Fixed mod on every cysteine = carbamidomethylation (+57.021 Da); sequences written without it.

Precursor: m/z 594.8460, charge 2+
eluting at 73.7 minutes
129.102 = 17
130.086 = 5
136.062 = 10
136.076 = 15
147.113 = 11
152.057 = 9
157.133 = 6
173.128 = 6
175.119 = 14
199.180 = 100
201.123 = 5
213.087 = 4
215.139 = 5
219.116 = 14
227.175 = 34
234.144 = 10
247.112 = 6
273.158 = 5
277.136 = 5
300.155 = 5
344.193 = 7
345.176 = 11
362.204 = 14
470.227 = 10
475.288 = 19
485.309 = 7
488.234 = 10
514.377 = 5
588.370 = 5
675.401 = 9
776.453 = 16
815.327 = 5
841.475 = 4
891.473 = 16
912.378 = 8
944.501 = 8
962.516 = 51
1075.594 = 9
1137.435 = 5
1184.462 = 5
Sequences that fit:
  LLADTSLLQSK - high, 99%
Mods: none | Theoretical neutral mass: 1187.6762 Da | Intensity explained: 71% | Bonds covered: 10 of 10 | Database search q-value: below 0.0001 | Protein: Cell wall surface anchor family protein (Rmet_5050, Q1LD64) | Order not shown by the fragments: none
Annotated peaks: y1-H2O 129.102 | y1-NH3 130.086 | y1 147.113 | internal SL-CO 173.128 | a2 199.180 | internal SL 201.123 | b2 227.175 | y2 234.144 | internal LAD 300.155 | y3-H2O 344.193 | y3-NH3 345.176 | y3 362.204 | y4 475.288 | y5 588.370 | y6 675.401 | y7 776.453 | y8 891.473 | y9-H2O 944.501 | y9 962.516 | y10 1075.594

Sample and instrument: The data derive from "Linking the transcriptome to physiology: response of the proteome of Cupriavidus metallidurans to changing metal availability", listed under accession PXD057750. The sample was sourced from Cupriavidus metallidurans CH34. Sample details: medium: Tris-buffered mineral salt medium with sodium gluconate. For digestion, trypsin was used. Instrument used: Orbitrap Exploris 480. Fragmentation used: HCD.